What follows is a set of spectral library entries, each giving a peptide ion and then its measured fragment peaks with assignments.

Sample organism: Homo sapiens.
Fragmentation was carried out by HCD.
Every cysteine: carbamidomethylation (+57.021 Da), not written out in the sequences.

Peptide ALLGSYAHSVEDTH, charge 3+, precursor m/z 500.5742
110.071[5] "Imm-H"
120.080[5]
129.102[3]
136.075[5] "Imm-Y"
156.076[13] "y1"
157.133[44] "a2"
175.118[2]
185.092[2]
185.128[30] "b2"
199.180[3]
239.113[2] "y2-H2O"
242.149[6]
257.123[15] "y2"
298.210[3] "b3"
412.680[4] "y7^2+"
439.198[6] "y12^3+"
477.241[7]
482.921[5]
487.298[4]
488.881[4]
489.009[2]
489.134[3]
490.507[4]
490.631[3]
492.513[4]
492.635[3]
494.261[4]
494.514[6]
494.639[9]
494.758[5]
494.886[6]
495.592[3]
495.919[8]
496.143[5]
496.264[14]
496.387[5]
529.729[4] "y9^2+"
544.283[3]
544.432[3]
546.144[6]
552.436[3]
552.580[3]
558.336[5]
573.243[8] "y10^2+"
579.789[3]
592.747[8] "y11-H2O^2+"
601.755[68] "y11^2+"
604.257[3]
622.316[8]
629.296[2]
631.318[7]
649.292[10] "y12-H2O^2+"
658.297[100] "y12^2+"
670.317[3]
685.383[3]
687.290[7] "y6"
714.838[3] "y13^2+"
762.395[2]
817.380[4]
824.347[8] "y7"
895.394[4] "y8"
946.387[5]
1059.469[8]
1160.521[3]
Estimated confidence: 99%

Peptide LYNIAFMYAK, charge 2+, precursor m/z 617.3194
102.055[2]
104.053[3] "Imm-M"
110.071[14]
120.081[21] "Imm-F"
129.102[15] "y1-H2O"
130.086[10] "y1-NH3"
133.043[3]
136.076[100] "Imm-Y"
147.113[16] "y1"
159.092[2]
163.087[4]
173.129[2]
175.119[3]
183.113[3]
185.129[2] "internal IA"
191.082[3]
191.118[4] "internal AF-CO"
197.103[3]
200.139[15] "y2-H2O"
207.113[3] "internal YA-CO"
215.139[3]
218.150[16] "y2"
219.113[12] "internal AF"
225.098[9]
228.134[13] "internal NI"
235.108[2] "internal YA"
249.160[47] "a2"
251.121[3]
251.150[2]
262.119[2]
267.117[3] "internal MY-CO"
277.155[15] "b2"
278.114[10] "internal YN"
282.145[2]
287.175[2]
295.111[3] "internal MY"
298.097[2]
299.171[13] "internal NIA"
305.132[3]
324.167[4]
332.197[5] "internal IAF"
346.176[4]
350.154[9] "internal AFM"
366.149[2] "internal MYA"
381.214[16] "y3"
391.198[9] "b3"
395.204[6]
411.182[2]
417.214[2]
429.214[2]
442.180[3] "internal FMY"
446.239[5] "internal NIAF"
462.234[2] "internal YNIA"
485.223[2]
512.254[10] "y4"
513.218[3] "internal AFMY"
530.270[2]
558.267[3]
659.322[8] "y5"
687.311[5]
730.360[9] "y6"
843.446[3] "y7"
850.375[2]
957.490[4] "y8"
Estimated confidence: 99%

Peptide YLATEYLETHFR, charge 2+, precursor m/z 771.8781
110.072[7] "Imm-H"
120.081[11] "Imm-F"
129.103[24]
130.087[4]
136.076[67] "Imm-Y"
147.113[7]
157.098[18]
173.092[8] "internal AT"
175.119[21] "y1"
183.150[5]
211.144[9]
215.103[6]
230.114[6]
231.097[7] "internal TE"
233.165[9]
249.160[100] "a2"
256.166[7]
268.165[5]
272.172[40]
277.155[69] "b2"
284.124[11] "internal ATE-H2O"
287.099[5]
290.146[7]
302.135[9] "internal ATE"
322.188[14] "y2"
332.108[6]
348.192[18] "b3"
358.173[5]
386.215[20]
394.161[6] "internal TEY"
431.228[7] "b4-H2O"
447.137[6]
459.247[15] "y3"
465.199[4] "internal ATEY"
483.246[6] "y7^2+"
517.275[5]
560.294[34] "y4"
578.283[6] "b5"
598.291[13] "y9^2+"
624.805[9] "y10-H2O^2+"
633.810[23] "y10^2+"
681.422[6]
689.337[43] "y5"
727.410[92]
747.363[6]
762.878[5] "p-H2O^2+"
800.490[11]
802.420[44] "y6"
840.494[25]
852.456[4]
852.951[6]
874.438[5]
955.521[28]
965.485[75] "y7"
1084.565[14]
1094.528[44] "y8"
1171.599[22]
1195.576[52] "y9"
1248.606[8] "y10-H2O"
1249.603[8] "y10-H2O M+1"
1266.613[80] "y10"
1286.625[28]
1379.694[5] "y11"
1385.687[5]
Estimated confidence: 90%

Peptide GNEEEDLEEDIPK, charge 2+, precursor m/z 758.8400
110.072[5]
120.082[9]
127.051[4]
129.067[3]
129.103[9] "y1-H2O"
130.087[4] "y1-NH3"
131.101[2]
147.114[17] "y1"
155.046[10] "b2-NH3"
170.228[3]
171.113[6]
172.072[35] "b2"
172.960[3]
175.119[4]
179.368[3]
186.088[5]
199.073[3]
203.066[3]
213.086[4]
218.151[5]
226.157[5] "y2-H2O"
241.084[19] "internal EE-H2O"
243.134[4] "internal LE"
244.096[5] "internal NE"
244.167[100] "y2"
254.149[5]
258.110[6]
259.093[9] "internal EE"
272.089[4]
275.748[5]
284.089[28] "b3-NH3"
299.061[6]
299.173[25]
301.115[19] "b3"
329.185[5]
357.249[10] "y3"
358.164[5] "internal EDL"
367.124[6]
385.136[6]
395.122[7]
413.134[5] "b4-NH3"
469.196[5]
472.278[6] "y4"
475.249[5]
487.203[9] "internal EEDL"
508.080[4]
527.240[5]
601.322[21] "y5"
730.366[35] "y6"
843.446[17] "y7"
943.438[5]
944.450[7]
954.386[6]
958.483[35] "y8"
959.473[16]
965.683[5]
974.482[15]
1082.924[7]
1087.520[48] "y9"
1103.525[8]
1104.526[26]
1216.581[48]
1217.599[28]
Estimated confidence: 99%

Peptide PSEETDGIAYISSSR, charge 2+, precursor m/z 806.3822
129.102[7]
147.113[4]
157.097[19] "a2"
167.082[10] "b2-H2O"
175.119[5] "y1"
185.092[29] "b2"
189.087[4] "internal SE-CO"
216.062[4]
217.082[9] "internal SE"
241.082[2] "internal EE-H2O"
259.092[5] "internal EE"
260.197[5]
262.151[6] "y2"
268.129[5]
286.139[2] "a3"
296.124[27] "b3-H2O"
314.135[30] "b3"
342.130[5]
346.126[12] "internal SEE"
349.183[9] "y3"
397.172[4]
415.186[8] "a4"
425.167[5] "b4-H2O"
436.216[49] "y4"
443.178[44] "b4"
443.240[2]
508.202[2]
516.231[4] "a5"
526.216[12] "b5-H2O"
544.227[14] "b5"
549.301[35] "y5"
623.235[4]
641.238[10] "b6-H2O"
659.252[30] "b6"
698.263[9] "b7-H2O"
712.362[48] "y6"
714.379[3]
716.276[10] "b7"
725.316[2]
783.400[100] "y7"
788.361[4]
797.376[21] "p-H2O^2+"
801.360[15] "a8"
811.349[6] "b8-H2O"
829.357[12] "b8"
882.385[5] "b9-H2O"
896.490[17] "y8"
900.395[9] "b9"
944.409[2]
953.506[72] "y9"
1063.453[7] "b10"
1068.535[47] "y10"
1151.570[4] "y11-H2O"
1169.580[58] "y11"
1176.546[2] "b11"
1280.620[3] "y12-H2O"
1281.630[4] "y12-H2O M+1"
1298.625[27] "y12"
1300.610[7]
1409.654[5] "y13-H2O"
1427.674[21] "y13"
1496.698[4] "y14-H2O"
1497.694[4] "y14-H2O M+1"
1514.698[27] "y14"
Estimated confidence: 99%

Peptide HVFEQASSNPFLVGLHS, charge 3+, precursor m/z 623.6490
110.072[66] "Imm-H"
120.081[8] "Imm-F"
157.061[9]
173.129[12]
202.083[11] "internal SN"
209.140[35] "a2"
217.134[40] "internal PF-CO"
225.099[22] "y2-H2O"
237.135[51] "b2"
243.109[74] "y2"
245.129[30] "internal PF"
308.172[17] "internal GLH"
321.156[34] "b5^2+"
356.194[9] "y3"
356.675[26] "b6^2+"
358.214[17] "internal PFL"
366.193[18] "b3-H2O"
379.246[7]
384.204[20] "b3"
391.186[11] "b7-H2O^2+"
395.205[9] "y4-H2O"
400.191[21] "b7^2+"
405.176[7] "internal FEQ"
407.241[15] "internal VGLH"
413.215[68] "y4"
435.249[62] "y8^2+"
475.246[22]
491.722[9] "b9-H2O^2+"
494.276[10] "y5-H2O"
512.284[66] "y5"
513.238[35]
514.248[8]
514.303[8] "internal PFLVG"
516.705[10]
517.713[32]
520.325[12]
530.272[20]
549.254[8] "b10^2+"
560.257[11]
567.247[10]
574.255[19]
599.392[10]
607.359[10] "y6-H2O"
609.794[8]
625.368[73] "y6"
627.385[22] "internal PFLVGL"
641.305[87] "b5"
684.350[10] "a6"
695.317[10] "b6-NH3"
712.342[80] "b6"
755.360[9]
764.449[16]
772.437[44] "y7"
781.364[25] "b7-H2O"
782.356[12]
799.373[25] "b7"
832.465[7]
850.382[14]
868.395[23] "b8-H2O"
869.494[100] "y8"
886.407[14] "b8"
982.437[20] "b9-H2O"
983.407[14]
1000.449[50] "b9"
Estimated confidence: 99%